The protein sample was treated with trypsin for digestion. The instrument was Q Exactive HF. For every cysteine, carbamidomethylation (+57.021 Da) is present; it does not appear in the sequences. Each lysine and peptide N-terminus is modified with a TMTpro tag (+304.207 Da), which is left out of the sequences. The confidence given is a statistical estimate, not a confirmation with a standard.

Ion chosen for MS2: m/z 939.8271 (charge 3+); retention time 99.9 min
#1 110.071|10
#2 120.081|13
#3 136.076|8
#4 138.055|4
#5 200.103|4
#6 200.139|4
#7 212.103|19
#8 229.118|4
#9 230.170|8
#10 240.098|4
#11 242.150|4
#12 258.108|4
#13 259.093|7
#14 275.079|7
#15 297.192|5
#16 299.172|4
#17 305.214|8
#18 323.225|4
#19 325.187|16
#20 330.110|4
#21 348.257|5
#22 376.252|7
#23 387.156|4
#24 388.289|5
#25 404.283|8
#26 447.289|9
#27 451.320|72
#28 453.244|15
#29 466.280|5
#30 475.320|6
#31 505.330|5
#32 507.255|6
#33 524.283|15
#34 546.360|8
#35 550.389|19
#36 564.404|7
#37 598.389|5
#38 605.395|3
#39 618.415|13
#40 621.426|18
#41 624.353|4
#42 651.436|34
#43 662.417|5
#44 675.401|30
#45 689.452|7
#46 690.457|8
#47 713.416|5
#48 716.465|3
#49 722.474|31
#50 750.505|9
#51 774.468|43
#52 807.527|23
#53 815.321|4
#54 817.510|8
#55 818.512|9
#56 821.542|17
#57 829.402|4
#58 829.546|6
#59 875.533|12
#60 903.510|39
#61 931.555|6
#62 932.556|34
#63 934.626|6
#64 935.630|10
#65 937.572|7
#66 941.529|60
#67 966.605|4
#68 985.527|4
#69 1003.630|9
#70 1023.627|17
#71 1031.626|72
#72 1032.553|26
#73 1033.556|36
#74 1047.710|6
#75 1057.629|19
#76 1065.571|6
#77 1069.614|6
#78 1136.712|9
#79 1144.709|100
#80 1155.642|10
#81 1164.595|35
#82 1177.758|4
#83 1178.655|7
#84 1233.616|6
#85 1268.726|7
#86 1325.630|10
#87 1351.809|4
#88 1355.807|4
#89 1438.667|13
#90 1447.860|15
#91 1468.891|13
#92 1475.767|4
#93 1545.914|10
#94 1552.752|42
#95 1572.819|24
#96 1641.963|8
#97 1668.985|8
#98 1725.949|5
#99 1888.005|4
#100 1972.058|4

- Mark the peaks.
  y1 451.320
b5 774.468
b6 903.510
y3 651.436
b4 675.401
b7 1032.553
y5 807.527
y2 550.389
y4 750.505
b3 546.360
whole tag 305.214
b1 376.252
b2 475.320
a1 348.257

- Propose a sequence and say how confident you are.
  AVAEVEEMCNILSMEGVTVK
Conf.: 99%
Also possible: none in contention

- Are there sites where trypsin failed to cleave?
  No missed cleavages.

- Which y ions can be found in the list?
  y1, y2, y3, y4 and y5.

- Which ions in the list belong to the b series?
  b1, b2, b3, b4, b5, b6 and b7.